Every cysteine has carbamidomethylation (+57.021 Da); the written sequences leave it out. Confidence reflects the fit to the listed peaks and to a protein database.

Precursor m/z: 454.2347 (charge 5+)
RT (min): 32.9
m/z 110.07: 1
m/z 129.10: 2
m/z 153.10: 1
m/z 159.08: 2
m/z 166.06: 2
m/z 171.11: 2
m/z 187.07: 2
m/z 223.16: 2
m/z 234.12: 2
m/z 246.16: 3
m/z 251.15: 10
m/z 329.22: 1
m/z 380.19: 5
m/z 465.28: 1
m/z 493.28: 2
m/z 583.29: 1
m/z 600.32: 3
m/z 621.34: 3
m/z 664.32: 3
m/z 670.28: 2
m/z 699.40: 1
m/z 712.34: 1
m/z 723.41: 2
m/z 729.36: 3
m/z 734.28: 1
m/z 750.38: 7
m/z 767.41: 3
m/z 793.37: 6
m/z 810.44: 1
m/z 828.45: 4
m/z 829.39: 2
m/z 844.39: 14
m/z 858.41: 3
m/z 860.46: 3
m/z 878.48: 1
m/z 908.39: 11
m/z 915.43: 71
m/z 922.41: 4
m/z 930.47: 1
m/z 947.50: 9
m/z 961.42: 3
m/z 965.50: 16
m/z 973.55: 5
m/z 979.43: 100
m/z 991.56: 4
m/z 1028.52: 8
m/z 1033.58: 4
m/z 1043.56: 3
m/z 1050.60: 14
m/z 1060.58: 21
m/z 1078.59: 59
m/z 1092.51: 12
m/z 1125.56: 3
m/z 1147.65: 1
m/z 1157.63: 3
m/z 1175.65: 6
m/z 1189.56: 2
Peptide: LHELQEKLSPLGEEM(+15.99)RDRA, probability 99%
Modified residues: oxidation on M15
Elemental formula: C95H159N29O33S
Precursor mass error: -0.2 ppm
Intensity explained: 82%
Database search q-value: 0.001
From protein: Apolipoprotein A-I (APOA1, P02647)
Residues: 158-176
Species: Homo sapiens
Observed mass: 2266.137 Da
Order not shown by the fragments: L1-H2, M15-D17, R18-A19
Assignments:
ion	m/z
y(8)	979.43
y(8)-CH4SO	915.43
b(9)	1078.59
b(9)-H2O	1060.58
a(9)	1050.60
y(9)	1092.51
b(2)	251.15
y(9)-CH4SO	1028.52
b(6)	750.38
b(10)	1175.65
y(6)	793.37
b(3)	380.19
b(8)-H2O	973.55
y(7)	922.41
b(8)	991.56
y(5)-CH4SO	600.32
b(7)-H2O	860.46
y(5)	664.32
y(2)	246.16
b(5)	621.34
y(8)-H2O	961.42
y(7)-CH4SO	858.41
y(6)-CH4SO	729.36
b(10)-H2O	1157.63
y(10)-CH4SO	1125.56
b(4)	493.28
GE internal	187.07
LG internal	171.11
y(10)	1189.56
GE-CO internal	159.08
a(2)	223.16
immonium H	110.07
KLS internal	329.22
a(10)	1147.65
b(7)	878.48
a(4)	465.28

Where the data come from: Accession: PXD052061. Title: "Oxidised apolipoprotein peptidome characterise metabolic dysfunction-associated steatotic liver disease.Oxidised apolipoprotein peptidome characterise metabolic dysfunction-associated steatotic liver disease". Taxon: Homo sapiens. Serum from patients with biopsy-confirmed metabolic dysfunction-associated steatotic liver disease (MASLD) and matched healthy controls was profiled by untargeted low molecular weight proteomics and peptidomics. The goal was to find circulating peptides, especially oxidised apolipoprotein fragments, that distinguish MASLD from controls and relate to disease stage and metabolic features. Sample details: material: serum. Protease: none. Spectra from Q Exactive.